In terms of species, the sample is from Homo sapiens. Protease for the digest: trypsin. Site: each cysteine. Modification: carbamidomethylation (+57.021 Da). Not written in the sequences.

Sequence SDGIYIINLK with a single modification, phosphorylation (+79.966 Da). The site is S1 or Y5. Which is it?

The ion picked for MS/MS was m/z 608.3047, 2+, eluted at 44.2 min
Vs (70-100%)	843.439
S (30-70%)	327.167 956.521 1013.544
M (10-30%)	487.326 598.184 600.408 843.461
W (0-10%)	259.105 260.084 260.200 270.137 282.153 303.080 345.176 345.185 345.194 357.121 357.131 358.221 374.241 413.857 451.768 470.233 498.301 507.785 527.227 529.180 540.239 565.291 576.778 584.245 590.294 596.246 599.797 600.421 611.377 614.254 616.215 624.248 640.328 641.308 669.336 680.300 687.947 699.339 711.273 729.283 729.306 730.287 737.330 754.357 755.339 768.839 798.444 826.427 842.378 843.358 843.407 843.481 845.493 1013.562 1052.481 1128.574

Answer: Y5 (SDGIY[+79.9663]IINLK). For y6 at 843.439, y7 at 956.521 and y8 at 1013.544, Y5 gives a match and placement on S1 gives none.

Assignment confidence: 99%
Annotated peaks: 843.439 y6 | 1013.544 y8 | 956.521 y7 | 600.408 y5 | 487.326 y4 | 598.184 b5-H2O | 260.200 y2 | 527.227 internal GIY[+79.9663]I | 584.245 internal Y[+79.9663]IIN | 711.273 b6-H2O | 260.084 b3 | 729.283 b6 | 1052.481 b9-NH3 | 374.241 y3 | 1128.574 y9 | 357.121 internal IY[+79.9663] | 599.797 parent-NH3^2 | 842.378 b7